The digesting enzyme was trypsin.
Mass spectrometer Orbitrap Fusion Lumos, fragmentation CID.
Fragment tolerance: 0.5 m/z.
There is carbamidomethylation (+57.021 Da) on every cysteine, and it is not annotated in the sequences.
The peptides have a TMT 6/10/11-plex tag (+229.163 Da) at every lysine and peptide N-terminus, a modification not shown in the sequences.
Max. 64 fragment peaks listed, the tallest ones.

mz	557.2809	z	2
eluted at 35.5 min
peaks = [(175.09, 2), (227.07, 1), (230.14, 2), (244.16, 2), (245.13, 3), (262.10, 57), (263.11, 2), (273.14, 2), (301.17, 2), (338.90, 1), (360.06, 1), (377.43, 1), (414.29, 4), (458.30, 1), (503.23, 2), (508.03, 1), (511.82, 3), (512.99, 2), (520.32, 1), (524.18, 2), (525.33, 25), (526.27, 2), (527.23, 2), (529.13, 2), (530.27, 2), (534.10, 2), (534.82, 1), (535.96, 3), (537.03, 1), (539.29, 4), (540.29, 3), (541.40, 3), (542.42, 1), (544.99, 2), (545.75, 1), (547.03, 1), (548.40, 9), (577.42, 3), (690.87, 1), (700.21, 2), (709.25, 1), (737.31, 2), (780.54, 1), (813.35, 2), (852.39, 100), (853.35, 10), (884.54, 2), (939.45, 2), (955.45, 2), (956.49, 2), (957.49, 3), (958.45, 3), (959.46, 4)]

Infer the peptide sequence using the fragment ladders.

For the precursor at m/z 557.2809 in charge state 2+, the neutral mass is 1112.547 Da.

The y series goes from the C-terminus, and its starting value is water plus a proton (19.018):
y1 175.09: +156.07 = R
y2 262.10: +87.01 = S
y ion 813.35: +551.25 = a stretch of undetermined residues
Last y -> MH+ (whole peptide): 300.20 = A with the terminal +229.16

b ions, from the N-terminus, starting at a proton (1.007):
b1 301.17: +300.16 = A with the terminal +229.16
b2 414.29: +113.12 = L/I
b3 577.42: +163.13 = Y
b5 852.39: +274.97 = a gap that could be C(+57.02) + D, or F + Q, or M(+15.99) + Q
b6 939.45: +87.06 = S
Gap between the last b ion and the whole peptide (MH+, less water): 156.09 = R

These steps get as far as ALY{274.97}SR, leaving the gaps open. L stands for leucine or isoleucine, which have the same mass.

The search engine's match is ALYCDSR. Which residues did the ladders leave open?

The gap of 274.97 is C[+57.0215]D, calculated 275.058.
Whole peptide: calculated 1112.549 Da, measured 1112.547.

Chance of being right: 0.99
Ion assignments: y1 at 175.09; y2-H2O at 244.16; y2-NH3 at 245.13; y2 at 262.10; b1 at 301.17; b2 at 414.29; prec-H2O(2+) at 548.40; b3 at 577.42; y6 at 813.35; b5 at 852.39; b5 M+1 at 853.35; b6 at 939.45